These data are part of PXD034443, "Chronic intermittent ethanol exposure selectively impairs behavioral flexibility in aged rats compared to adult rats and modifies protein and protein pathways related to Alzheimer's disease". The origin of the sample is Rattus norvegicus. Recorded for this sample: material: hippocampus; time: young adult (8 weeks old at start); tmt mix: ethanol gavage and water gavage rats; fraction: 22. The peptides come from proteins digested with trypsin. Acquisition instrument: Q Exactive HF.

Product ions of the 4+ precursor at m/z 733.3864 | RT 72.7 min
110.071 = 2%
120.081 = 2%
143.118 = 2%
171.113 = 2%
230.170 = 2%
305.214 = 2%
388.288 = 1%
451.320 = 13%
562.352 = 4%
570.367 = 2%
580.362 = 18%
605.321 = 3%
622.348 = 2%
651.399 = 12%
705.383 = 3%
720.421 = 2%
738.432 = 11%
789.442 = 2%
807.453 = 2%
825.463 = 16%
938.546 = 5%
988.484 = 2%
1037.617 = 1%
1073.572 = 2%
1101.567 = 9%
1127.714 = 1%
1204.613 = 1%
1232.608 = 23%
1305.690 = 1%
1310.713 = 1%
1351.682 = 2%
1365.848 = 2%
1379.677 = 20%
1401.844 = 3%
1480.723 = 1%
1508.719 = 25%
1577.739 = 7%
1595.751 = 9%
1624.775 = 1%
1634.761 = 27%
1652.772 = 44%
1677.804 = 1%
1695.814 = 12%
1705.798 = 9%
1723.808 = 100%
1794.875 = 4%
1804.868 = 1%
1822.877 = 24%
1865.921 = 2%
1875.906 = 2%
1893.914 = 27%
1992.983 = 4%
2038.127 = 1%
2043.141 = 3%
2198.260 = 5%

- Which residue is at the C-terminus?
  Lysine, i.e. K.

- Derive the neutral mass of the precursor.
  Mass (neutral) 2929.516 Da, computed as (m/z − 1.00728) × 4.

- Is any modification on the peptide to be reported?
  Yes: a TMTpro tag on K2, carbamidomethylation on C5 and a TMTpro tag on K21.

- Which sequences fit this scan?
  HK[+304.2071]EEC[+57.0215]LMFESGAVAVLSSAEK[+304.2071] [very high]

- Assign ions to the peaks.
  imm. H = 110.071, imm. F = 120.081, internal AV-CO = 143.118, internal AV = 171.113, tag ion = 305.214, y1 = 451.320, y2-H2O = 562.352, b2 = 570.367, y2 = 580.362, y3 = 651.399, y4-H2O = 720.421, y4 = 738.432, y5-H2O = 807.453, y5 = 825.463, y6 = 938.546, b5 = 988.484, y7 = 1037.617, a6 = 1073.572, b6 = 1101.567, a7 = 1204.613, b7 = 1232.608, a8 = 1351.682, b8 = 1379.677, a9 = 1480.723, b9 = 1508.719, b10-H2O = 1577.739, b10 = 1595.751, a11 = 1624.775, b11-H2O = 1634.761, b11 = 1652.772, a12 = 1695.814, b12-H2O = 1705.798, b12 = 1723.808, a13 = 1794.875, b13-H2O = 1804.868, b13 = 1822.877, a14 = 1865.921, b14-H2O = 1875.906, b14 = 1893.914, b15 = 1992.983

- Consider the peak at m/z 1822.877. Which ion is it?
  The peak at m/z 1822.877 comes from b13, that is, the first 13 residues (HKEECLMFESGAV), charge 1+.

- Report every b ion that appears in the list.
  b2, b5, b6, b7, b8, b9, b10, b11, b12, b13, b14 and b15.

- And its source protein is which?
  Synaptojanin-1 (Synj1, Q62910), residues 26 to 46.